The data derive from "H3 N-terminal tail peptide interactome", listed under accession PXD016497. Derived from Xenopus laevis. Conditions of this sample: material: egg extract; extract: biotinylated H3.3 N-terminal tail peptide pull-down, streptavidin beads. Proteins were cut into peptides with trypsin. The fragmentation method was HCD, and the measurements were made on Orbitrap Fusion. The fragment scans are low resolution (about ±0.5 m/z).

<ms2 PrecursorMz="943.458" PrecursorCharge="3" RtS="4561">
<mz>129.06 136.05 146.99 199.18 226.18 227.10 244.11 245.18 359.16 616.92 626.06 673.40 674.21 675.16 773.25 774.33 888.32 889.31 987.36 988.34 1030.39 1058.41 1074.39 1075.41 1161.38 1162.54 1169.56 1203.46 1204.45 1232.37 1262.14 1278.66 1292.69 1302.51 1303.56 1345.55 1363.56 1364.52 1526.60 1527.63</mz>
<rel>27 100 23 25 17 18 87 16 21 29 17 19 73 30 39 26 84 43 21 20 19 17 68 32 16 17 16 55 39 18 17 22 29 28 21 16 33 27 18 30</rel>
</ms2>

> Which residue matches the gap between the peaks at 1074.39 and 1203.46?
A difference of 129.07 is observed; it matches glutamate (E), residue mass 129.04.

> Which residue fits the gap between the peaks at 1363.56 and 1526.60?
Gap 163.04: tyrosine (Y), residue mass 163.06.

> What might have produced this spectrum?
1) ILSVSQHPDADSLYVESVDVGEESPR, 99%

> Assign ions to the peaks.
y3 = 359.16; y6 = 674.21; y7 = 773.25; y8 = 888.32; y9 = 987.36; y10 = 1074.39; y11 = 1203.46; y12 = 1302.51; b2 = 227.10; b12++ = 626.06; b13 = 1363.56; b14 = 1526.60; y24-H2O++ = 1292.69; b10-H2O = 1030.39; b13-H2O = 1345.55; b13-H2O++ = 673.40; a2 = 199.18; b22-NH3++ or b22-H2O++ = 1162.54; immonium Y = 136.05; y6 isotope = 675.16; y8 isotope = 889.31; y10 isotope = 1075.41; y11 isotope = 1204.45; y12 isotope = 1303.56; b13 isotope = 1364.52

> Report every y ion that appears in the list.
y3, y6, y7, y8, y9, y10, y11 and y12.